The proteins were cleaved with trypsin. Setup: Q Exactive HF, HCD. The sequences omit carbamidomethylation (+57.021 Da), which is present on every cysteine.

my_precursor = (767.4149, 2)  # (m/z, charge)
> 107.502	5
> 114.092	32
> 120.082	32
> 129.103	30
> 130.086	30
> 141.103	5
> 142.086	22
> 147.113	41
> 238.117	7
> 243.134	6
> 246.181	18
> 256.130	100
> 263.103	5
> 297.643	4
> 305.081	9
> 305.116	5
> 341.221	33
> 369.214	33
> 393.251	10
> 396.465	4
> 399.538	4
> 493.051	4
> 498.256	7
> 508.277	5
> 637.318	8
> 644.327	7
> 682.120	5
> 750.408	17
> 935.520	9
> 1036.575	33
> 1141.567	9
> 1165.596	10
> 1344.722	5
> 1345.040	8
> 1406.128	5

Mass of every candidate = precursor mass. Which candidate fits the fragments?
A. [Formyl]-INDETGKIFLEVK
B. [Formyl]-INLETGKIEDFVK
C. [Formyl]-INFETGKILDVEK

B, sequence [Formyl]-INLETGKIEDFVK. Matching the b and y ions to the spectrum gives 4 for A, 14 for B and 3 for C.

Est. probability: 90%
Assignments: 147.11 [y1], 246.18 [y2], 393.25 [y3], 508.28 [y4], 637.32 [y5], 750.41 [y6], 935.52 [y8], 1036.58 [y9], 1165.60 [y10], 142.09 [b1], 256.13 [b2], 369.21 [b3], 498.26 [b4], 1141.57 [b10], 129.10 [y1-H2O], 130.09 [y1-NH3], 238.12 [b2-H2O], 114.09 [a1], 341.22 [a3], 243.13 [int LE], 263.10 [int DF], 120.08 [immonium F]